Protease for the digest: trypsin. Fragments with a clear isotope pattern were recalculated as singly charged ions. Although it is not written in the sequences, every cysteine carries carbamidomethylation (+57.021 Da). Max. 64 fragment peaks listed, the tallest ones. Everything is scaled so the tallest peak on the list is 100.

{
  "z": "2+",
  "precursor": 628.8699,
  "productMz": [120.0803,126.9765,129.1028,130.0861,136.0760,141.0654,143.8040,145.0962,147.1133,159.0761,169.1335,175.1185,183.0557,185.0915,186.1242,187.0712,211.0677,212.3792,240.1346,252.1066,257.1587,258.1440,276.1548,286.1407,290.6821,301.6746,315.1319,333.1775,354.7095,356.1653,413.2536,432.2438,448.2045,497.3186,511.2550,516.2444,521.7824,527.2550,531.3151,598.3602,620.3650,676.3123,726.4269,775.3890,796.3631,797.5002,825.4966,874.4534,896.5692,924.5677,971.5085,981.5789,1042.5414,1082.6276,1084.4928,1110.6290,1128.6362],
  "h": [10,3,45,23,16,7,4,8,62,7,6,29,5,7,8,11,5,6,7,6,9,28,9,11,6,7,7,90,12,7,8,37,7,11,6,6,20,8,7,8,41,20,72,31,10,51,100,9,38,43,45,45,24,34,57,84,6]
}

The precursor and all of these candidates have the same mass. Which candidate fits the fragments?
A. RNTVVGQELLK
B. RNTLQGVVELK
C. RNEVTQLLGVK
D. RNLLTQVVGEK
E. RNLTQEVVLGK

Answer: D
Matched b and y ions by option: 2 for A, 2 for B, 2 for C, 13 for D and 2 for E.

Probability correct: 99%
Marked peaks:
825.4966  b7
333.1775  y3
1110.6290  b10
726.4269  b6
147.1133  y1
797.5002  a7
981.5789  b9
129.1028  y1-H2O
924.5677  b8
620.3650  prec-NH3 2+
896.5692  a8
432.2438  y4
1082.6276  y10-H2O
258.1440  y2-H2O
130.0861  y1-NH3
354.7095  b6-H2O 2+
187.0712  internal GE
286.1407  internal VGE
497.3186  b4
276.1548  y2
257.1587  y5-H2O 2+
413.2536  b7 2+
598.3602  b5
531.3151  y5
159.0761  internal GE-CO
290.6821  b5-H2O 2+